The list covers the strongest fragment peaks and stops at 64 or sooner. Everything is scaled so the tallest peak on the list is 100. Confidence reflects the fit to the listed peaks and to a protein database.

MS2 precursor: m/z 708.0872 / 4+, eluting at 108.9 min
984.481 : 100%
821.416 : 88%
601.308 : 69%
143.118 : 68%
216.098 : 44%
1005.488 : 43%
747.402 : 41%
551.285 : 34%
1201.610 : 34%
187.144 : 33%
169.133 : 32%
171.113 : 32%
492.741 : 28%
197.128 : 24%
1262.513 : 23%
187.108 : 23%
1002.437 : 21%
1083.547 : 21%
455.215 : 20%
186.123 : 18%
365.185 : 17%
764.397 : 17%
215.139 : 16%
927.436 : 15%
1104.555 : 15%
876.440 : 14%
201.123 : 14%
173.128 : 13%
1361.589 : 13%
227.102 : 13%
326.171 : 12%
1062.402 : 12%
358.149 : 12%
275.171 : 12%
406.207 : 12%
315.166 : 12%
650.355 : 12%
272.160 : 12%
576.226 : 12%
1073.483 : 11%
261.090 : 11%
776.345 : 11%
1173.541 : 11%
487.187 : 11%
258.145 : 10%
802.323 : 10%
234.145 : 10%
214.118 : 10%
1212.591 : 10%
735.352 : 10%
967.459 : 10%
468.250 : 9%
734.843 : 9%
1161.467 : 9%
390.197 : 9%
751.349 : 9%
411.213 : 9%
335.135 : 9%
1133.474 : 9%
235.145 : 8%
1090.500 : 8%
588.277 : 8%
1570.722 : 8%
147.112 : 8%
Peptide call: GLTNVTVGYHMSPEMEVYGNVK(cm)MSK
Confidence: 0.75
Could also be: none
Observed mass: 2828.320 Da
Matched peaks: a2 143.118; y1 147.112; b2 171.113; y2 234.145; internal TVG 258.145; b3 272.160; internal TNV 315.166; internal YGN 335.135; internal GYH 358.149; y3 365.185; y7^2+ 411.213; b5-NH3 468.250; internal PEME 487.187; y8^2+ 492.741; y4 551.285; y5 650.355; b14-H2O^2+ 734.843; b14-H2O^2+ isotope 735.352; y6 764.397; y7 821.416; y8-NH3 967.459; y8 984.481; y9 1083.547; b20^2+ 1090.500; y10 1212.591

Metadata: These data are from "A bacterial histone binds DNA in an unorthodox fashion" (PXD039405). Sample conditions: organism: Bdellovibrio bacteriovorus; material: cells; extract: whole cell extract; method: Q Exactive, HCD, 120 min gradient. Digestion protease: trypsin. Acquired with HCD fragmentation.